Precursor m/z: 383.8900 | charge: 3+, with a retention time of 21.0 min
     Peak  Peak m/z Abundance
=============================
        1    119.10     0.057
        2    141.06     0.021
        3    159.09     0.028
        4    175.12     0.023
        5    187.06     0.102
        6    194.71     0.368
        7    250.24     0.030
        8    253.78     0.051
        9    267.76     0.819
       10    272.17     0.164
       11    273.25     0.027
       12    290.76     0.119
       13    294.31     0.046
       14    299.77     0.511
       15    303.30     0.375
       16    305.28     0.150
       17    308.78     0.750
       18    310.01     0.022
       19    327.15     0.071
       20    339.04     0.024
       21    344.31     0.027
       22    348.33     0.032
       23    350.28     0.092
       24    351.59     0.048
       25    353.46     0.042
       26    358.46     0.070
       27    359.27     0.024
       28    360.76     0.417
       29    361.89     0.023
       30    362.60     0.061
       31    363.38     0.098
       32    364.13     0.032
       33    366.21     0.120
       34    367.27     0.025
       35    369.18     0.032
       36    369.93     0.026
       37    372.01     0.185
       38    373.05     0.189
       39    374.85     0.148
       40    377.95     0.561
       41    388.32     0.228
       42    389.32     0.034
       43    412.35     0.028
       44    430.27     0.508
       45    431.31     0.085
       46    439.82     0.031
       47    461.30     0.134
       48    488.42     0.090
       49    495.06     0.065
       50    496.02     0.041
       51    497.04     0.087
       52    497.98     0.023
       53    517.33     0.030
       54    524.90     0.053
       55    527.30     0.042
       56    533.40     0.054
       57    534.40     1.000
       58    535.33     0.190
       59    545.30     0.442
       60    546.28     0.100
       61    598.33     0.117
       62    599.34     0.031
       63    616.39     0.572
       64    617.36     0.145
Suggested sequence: TK[TMTpro]ADGTPR
Estimated confidence: 99%
PTMs: a TMTpro tag on K2
Formula: C42[13C]7H85N13[15N]2O16
Precursor error: +0.6 ppm
Bonds covered: 6 of 7
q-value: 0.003
Neutral mass: 1148.648 Da
Explained peaks:
175.12 y1
272.17 y2
430.27 y4
545.30 y5
616.39 y6
308.78 y6++
524.90 y7++
350.28 y7+++
534.40 b2
267.76 b2++
303.30 b3++
360.76 b4++
439.82 b6++
488.42 b7++
598.33 y6-H2O
517.33 b2-NH3
377.95 prec-H2O+++
431.31 y4 isotope
535.33 b2 isotope
546.28 y5 isotope
617.36 y6 isotope

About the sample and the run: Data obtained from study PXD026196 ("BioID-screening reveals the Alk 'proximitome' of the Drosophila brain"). Sample: Drosophila melanogaster. Experimental condition: material: larval brain; extract: streptavidin pull-down of biotinylated proteins. The peptides come from proteins digested with trypsin. Data were collected with CID fragmentation on Orbitrap Fusion Lumos. The fragment scans are low resolution (about ±0.5 m/z).